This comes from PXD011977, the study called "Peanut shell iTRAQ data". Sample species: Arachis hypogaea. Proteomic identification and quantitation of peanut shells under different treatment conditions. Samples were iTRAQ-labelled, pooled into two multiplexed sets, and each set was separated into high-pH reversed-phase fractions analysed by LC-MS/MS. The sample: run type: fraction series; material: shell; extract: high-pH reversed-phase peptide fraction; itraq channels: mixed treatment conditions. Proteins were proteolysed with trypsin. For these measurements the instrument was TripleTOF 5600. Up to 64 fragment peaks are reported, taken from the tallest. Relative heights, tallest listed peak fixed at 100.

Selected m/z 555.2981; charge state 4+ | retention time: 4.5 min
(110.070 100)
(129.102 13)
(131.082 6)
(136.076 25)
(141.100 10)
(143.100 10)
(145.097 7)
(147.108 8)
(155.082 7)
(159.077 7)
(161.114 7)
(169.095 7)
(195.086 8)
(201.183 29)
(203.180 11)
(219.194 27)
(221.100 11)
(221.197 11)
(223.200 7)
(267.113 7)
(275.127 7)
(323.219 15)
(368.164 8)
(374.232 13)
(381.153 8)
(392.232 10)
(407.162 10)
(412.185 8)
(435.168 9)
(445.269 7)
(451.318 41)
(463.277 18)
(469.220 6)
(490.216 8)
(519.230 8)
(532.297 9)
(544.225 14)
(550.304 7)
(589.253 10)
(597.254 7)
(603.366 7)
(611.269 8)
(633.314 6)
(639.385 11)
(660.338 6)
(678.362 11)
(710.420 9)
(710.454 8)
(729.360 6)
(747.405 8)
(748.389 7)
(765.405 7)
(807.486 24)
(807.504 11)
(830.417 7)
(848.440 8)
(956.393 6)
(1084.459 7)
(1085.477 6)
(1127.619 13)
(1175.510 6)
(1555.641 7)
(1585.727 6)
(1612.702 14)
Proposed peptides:
1. [+304.2054]-SASQSTASASASAPASTK[+304.2054] [fairly high, 90%]
Formula: C77[13C]14H156N26[15N]2O35; Calculated monoisotopic mass: 2217.1698 Da; Cleavages seen: 8 of 17; Precursor neutral mass: 2217.163 Da; Residues whose order the peaks leave open: S1-A2, T6-A13, S16-T17
Matched peaks:
(110.070 100) [unknown]
(129.102 13) [unknown]
(131.082 6) [unknown]
(136.076 25) [unknown]
(141.100 10) [unknown]
(143.100 10) [unknown]
(145.097 7) [unknown]
(147.108 8) [unknown]
(155.082 7) [unknown]
(159.077 7) [unknown]
(161.114 7) [unknown]
(169.095 7) [unknown]
(195.086 8) [unknown]
(201.183 29) [unknown]
(203.180 11) [unknown]
(219.194 27) [unknown]
(221.100 11) [unknown]
(221.197 11) [unknown]
(223.200 7) [unknown]
(267.113 7) [unknown]
(275.127 7) [unknown]
(323.219 15) [unknown]
(368.164 8) [unknown]
(374.232 13) [unknown]
(381.153 8) [unknown]
(392.232 10) [unknown]
(407.162 10) [unknown]
(412.185 8) [unknown]
(435.168 9) [unknown]
(445.269 7) [b2-H2O]
(451.318 41) [y1]
(463.277 18) [b2]
(469.220 6) [unknown]
(490.216 8) [unknown]
(519.230 8) [unknown]
(532.297 9) [b3-H2O]
(544.225 14) [unknown]
(550.304 7) [b3]
(589.253 10) [unknown]
(597.254 7) [unknown]
(603.366 7) [unknown]
(611.269 8) [unknown]
(633.314 6) [unknown]
(639.385 11) [y3]
(660.338 6) [unknown]
(678.362 11) [b4]
(710.420 9) [y4]
(710.454 8) [unknown]
(729.360 6) [unknown]
(747.405 8) [b5-H2O]
(748.389 7) [b5-NH3]
(765.405 7) [b5]
(807.486 24) [y5]
(807.504 11) [unknown]
(830.417 7) [unknown]
(848.440 8) [b6-H2O]
(956.393 6) [unknown]
(1084.459 7) [unknown]
(1085.477 6) [unknown]
(1127.619 13) [unknown]
(1175.510 6) [unknown]
(1555.641 7) [unknown]
(1585.727 6) [unknown]
(1612.702 14) [unknown]